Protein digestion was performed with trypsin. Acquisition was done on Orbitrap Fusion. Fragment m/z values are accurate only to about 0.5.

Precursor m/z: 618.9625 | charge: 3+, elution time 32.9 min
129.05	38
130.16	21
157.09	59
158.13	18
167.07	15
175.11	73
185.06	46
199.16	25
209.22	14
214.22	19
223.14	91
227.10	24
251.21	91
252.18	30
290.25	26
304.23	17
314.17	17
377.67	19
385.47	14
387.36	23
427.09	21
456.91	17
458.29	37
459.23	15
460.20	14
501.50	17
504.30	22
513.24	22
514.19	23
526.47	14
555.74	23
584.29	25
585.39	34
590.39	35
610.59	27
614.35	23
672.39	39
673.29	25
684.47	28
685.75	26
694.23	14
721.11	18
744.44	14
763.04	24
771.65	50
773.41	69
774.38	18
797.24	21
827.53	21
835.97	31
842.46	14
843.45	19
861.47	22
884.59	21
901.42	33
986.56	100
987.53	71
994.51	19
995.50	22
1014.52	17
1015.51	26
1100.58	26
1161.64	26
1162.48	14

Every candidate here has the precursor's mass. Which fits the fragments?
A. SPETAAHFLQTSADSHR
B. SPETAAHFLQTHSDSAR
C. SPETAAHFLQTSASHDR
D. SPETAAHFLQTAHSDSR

The answer is C.

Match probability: 0.99
Annotation:
mz,ion
175.11,y1
290.25,y2
427.09,y3
214.22,y3^2+
514.19,y4
585.39,y5
672.39,y6
773.41,y7
901.42,y8
1014.52,y9
1161.64,y10
685.75,y12^2+
721.11,y13^2+
771.65,y14^2+
835.97,y15^2+
884.59,y16^2+
590.39,y16^3+
185.06,b2
314.17,b3
694.23,b7
167.07,b2-18
157.09,a2 or y1-18
387.36,y7^2+ or a4
774.38,y7 isotope
1162.48,y10 isotope